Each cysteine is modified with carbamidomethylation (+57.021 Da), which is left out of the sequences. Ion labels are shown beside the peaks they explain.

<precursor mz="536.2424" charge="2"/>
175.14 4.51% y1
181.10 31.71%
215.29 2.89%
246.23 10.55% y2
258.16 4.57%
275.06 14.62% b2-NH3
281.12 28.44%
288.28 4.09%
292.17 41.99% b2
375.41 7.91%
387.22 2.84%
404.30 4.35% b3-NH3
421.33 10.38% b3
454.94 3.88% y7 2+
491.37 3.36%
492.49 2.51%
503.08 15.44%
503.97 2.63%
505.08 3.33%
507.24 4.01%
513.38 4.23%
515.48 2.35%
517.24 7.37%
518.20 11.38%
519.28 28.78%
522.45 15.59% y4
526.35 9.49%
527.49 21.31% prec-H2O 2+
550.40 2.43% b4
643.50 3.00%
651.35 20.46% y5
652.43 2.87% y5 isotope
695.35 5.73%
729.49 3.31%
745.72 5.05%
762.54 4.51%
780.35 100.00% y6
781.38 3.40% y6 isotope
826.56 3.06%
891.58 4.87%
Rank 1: YQEEFEAR
Confidence: very high
Next best: -
Mods: none
Molecular formula: C47H66N12O17
Monoisotopic mass: 1070.4669 Da
Matched intensity: 55%
Protein match: Heat shock protein beta-3 (Hspb3, Q9QZ57)
Residues: 16-23
Organism: Mus musculus
Measured neutral mass: 1070.470 Da
Stretches of unproven order: F5-E6

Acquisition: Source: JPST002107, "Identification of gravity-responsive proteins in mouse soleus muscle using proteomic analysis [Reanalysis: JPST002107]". Organism(s): Mus musculus. Sample conditions: strain: C57BL/6J; material: soleus muscle; treatment: spaceflight. The digestion used trypsin. Recorded on LTQ Orbitrap Elite. MS2 resolution: low (0.5 m/z tolerance).